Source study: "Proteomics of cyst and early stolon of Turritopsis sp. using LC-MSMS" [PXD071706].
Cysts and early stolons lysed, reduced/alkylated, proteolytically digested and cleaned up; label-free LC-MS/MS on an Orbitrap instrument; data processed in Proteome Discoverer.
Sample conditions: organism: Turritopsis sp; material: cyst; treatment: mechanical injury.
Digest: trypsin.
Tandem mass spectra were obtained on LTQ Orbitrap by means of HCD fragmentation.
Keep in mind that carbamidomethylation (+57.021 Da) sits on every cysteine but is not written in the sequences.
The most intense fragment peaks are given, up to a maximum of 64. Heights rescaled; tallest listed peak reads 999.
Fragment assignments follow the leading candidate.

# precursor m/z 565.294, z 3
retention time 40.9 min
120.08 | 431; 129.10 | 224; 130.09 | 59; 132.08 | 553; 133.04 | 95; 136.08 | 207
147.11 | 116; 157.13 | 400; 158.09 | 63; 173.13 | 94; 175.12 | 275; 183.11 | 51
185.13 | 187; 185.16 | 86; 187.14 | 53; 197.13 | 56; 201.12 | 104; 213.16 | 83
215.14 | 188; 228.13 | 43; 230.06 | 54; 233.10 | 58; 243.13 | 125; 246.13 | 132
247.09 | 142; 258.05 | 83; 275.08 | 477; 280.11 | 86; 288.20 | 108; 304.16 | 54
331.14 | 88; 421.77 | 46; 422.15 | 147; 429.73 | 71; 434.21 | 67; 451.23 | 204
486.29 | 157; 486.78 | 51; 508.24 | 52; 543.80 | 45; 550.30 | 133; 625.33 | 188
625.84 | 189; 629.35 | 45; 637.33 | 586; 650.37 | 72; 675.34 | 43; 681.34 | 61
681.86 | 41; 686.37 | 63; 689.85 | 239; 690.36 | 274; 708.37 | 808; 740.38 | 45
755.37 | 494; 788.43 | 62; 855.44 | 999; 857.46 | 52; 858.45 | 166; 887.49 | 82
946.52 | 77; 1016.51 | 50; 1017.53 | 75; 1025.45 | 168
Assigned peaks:
175.12,y1 +R
288.20,y2 +L
421.77,y7++
486.29,y8++ +E
543.80,y9++ +D
625.33,y10++ +Y
689.85,y11++ +E
755.37,y12++ +M
185.13,b2 +AL
158.09,y1-NH3
681.34,y11-NH3++
157.13,a2
136.08,immonium Y
625.84,y10++ iso1
690.36,y11++ iso1
Best match: ALMEYDESLRPTLR
Estimated confidence: confident, 99%
Alternatives: none close
Explained intensity: 28% | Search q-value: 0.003 | Precursor neutral mass: 1692.860 Da | Order not fixed by the main ion series: A1-L2, S8-T12